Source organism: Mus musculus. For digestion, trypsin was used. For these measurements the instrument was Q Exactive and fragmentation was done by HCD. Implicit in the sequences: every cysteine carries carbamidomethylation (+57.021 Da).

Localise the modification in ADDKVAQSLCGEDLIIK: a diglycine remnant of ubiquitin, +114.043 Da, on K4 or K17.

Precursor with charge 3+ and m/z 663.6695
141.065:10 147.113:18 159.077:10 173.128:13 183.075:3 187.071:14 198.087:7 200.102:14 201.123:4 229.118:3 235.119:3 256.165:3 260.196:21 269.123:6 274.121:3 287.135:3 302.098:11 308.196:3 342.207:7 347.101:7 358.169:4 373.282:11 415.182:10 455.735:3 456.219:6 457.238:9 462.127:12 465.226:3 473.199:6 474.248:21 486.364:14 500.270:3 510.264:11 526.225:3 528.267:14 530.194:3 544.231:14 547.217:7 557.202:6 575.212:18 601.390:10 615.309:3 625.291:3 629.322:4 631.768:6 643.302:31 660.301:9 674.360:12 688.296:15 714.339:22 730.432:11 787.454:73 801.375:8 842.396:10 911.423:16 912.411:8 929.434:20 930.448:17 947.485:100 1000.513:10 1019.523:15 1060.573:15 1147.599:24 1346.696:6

The answer is K4, corresponding to ADDK[GG]VAQSLCGEDLIIK. Judged by b5 at 643.302, y7 at 787.454 and y8 at 947.485, the fit is to K4 and not to K17.

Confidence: 0.99
Identified fragments:
ion	m/z
y1	147.113
y2	260.196
y3	373.282
y4	486.364
y5	601.390
y6	730.432
y7	787.454
y8	947.485
y8++	474.248
y9	1060.573
y10	1147.599
y12	1346.696
b2	187.071
b3	302.098
b4	544.231
b5	643.302
b6	714.339
b7	842.396
b8	929.434
y8-NH3	930.448
y11-H2O++	629.322
b4-H2O	526.225
b5-H2O	625.291
b8-H2O	911.423
b8-NH3	912.411
b8-H2O++	456.219
a2	159.077
a5	615.309
internal-SL-CO	173.128
internal-AQ	200.102
internal-SL	201.123
internal-DL	229.118
internal-AQS-H2O	269.123
internal-LC	274.121
internal-AQS	287.135
internal-CGE	347.101
internal-DK[GG]	358.169
internal-GEDL	415.182
internal-DK[GG]V	457.238
internal-CGED	462.127
internal-DDK[GG]	473.199